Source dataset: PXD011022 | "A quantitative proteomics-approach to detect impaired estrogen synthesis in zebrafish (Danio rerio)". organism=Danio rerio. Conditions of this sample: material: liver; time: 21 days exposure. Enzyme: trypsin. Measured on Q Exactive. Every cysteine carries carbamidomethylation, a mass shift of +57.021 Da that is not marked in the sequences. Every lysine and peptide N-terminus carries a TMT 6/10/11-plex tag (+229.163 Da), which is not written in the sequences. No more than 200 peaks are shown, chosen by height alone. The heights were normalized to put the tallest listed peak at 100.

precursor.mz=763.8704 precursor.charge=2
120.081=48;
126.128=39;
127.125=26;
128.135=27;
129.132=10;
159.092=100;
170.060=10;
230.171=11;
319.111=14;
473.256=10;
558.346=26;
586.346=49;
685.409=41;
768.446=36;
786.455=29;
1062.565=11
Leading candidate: ENLVTFEEWM
Match confidence: high, 99%
Modifications: only the fixed ones
Calculated monoisotopic mass: 1525.7326 Da
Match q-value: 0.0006
Protein: Glutathione S-transferase (gstp1.2, Q9DDU5)
Position in protein: 31-40
Precursor neutral mass: 1525.726 Da
Peptide ends: one end was not made by the enzyme
Fragment annotation:
- immonium W, 159.092
- b(3)+, 586.346
- immonium F, 120.081
- b(4)+, 685.409
- reporter ion, 126.128
- b(5)-H2O+, 768.446
- b(5)+, 786.455
- reporter ion, 128.135
- a(3)+, 558.346
- reporter ion, 127.125
- b(7)+, 1062.565
- tag ion, 230.171
- b(2)+, 473.256
- reporter ion, 129.132